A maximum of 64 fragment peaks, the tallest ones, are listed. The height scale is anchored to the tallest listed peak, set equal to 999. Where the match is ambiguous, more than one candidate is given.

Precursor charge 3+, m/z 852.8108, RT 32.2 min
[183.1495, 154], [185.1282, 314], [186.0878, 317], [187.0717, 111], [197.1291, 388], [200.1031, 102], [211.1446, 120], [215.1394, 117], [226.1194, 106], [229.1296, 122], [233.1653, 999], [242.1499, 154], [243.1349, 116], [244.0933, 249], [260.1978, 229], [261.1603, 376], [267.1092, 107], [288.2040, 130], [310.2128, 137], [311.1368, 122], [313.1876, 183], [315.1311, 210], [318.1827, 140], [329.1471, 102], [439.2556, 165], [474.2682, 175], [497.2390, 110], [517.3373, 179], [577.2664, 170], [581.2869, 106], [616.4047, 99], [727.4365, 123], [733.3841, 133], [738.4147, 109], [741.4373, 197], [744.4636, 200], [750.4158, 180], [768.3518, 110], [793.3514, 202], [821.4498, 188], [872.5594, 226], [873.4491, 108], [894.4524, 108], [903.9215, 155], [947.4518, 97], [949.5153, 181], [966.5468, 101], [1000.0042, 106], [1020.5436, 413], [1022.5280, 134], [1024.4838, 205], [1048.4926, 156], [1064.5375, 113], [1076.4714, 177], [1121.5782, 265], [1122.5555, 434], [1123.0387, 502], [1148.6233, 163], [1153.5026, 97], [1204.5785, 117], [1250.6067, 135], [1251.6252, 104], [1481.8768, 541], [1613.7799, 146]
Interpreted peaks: {"260.20": "y2 +LK", "517.34": "y5 +GSI", "616.40": "y6 +V", "744.46": "y7 +Q", "872.56": "y8 +K", "1481.88": "y15", "741.44": "y15(2+)", "1148.62": "y23(2+)", "261.16": "b2 +LF", "318.18": "b3 +G", "947.45": "b9", "1020.54": "b20(2+)", "727.44": "y7-17", "233.17": "a2", "200.10": "internal AGA", "226.12": "internal PAG", "329.15": "internal AGAE", "497.24": "internal PAGAEA"}
Match: LFGSGEDQLKPAGAEALKQVGSILK [0.90]
PTMs: none
Calculated monoisotopic mass: 2555.3959 Da
Precursor error: +5.7 ppm
Explained intensity: 36%
Source protein: Putative Outer membrane protein, OmpA/MotB family (NITMOv2_0198, A0A0K2G6R5)
Organism: Nitrospira moscoviensis
Peptide ends: one end was not made by the enzyme

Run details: The sample analysed here came from Nitrospira moscoviensis. Sample details: strain: M-1; genome: NZ_CP011801.1; material: cells; medium: NOB mineral salts medium with nitrite; setting: membrane bioreactor, steady state; extract: membrane protein fraction (DDM solubilised). The digestion used trypsin. Acquisition instrument: Q Exactive.